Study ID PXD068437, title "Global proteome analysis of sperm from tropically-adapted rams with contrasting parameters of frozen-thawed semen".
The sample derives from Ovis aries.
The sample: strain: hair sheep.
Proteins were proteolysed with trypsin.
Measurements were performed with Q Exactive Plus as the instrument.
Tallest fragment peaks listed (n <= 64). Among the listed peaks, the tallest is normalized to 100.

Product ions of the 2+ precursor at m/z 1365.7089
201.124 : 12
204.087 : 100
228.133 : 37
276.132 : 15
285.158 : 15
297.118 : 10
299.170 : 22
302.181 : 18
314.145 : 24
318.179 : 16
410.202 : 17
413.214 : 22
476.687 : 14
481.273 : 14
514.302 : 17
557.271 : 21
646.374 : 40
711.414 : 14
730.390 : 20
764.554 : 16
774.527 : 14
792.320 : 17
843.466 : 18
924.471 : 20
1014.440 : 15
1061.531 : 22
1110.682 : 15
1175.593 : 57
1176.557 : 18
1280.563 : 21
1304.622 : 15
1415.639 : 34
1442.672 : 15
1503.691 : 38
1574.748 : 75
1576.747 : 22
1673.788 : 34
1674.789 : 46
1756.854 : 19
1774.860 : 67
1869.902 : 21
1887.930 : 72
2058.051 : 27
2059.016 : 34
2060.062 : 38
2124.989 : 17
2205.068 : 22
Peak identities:
646.374	y6
924.471	y8 +YD
1061.531	y9 +H
1304.622	y12 +EGG
1503.691	y14 +AQ
1574.748	y15 +A
1673.788	y16 +V
1774.860	y17 +T
1887.930	y18 +L
2058.051	y20 +GI
228.133	b2 +VQ
285.158	b3 +G
413.214	b4 +Q
730.390	b7 +LFG
843.466	b8 +I
1415.639	y13-17
1756.854	y17-18
1869.902	y18-18
201.124	internal TV
299.170	internal GQL
314.145	internal QGQ
318.179	internal LFG
1674.789	y16 13C
Best candidate: VQGQLFGILTVAAQEGGHYDGVETIK - 0.99
PTMs: none; Share of listed intensity explained: 56%; Bond coverage: 14 of 25; Observed mass: 2729.403 Da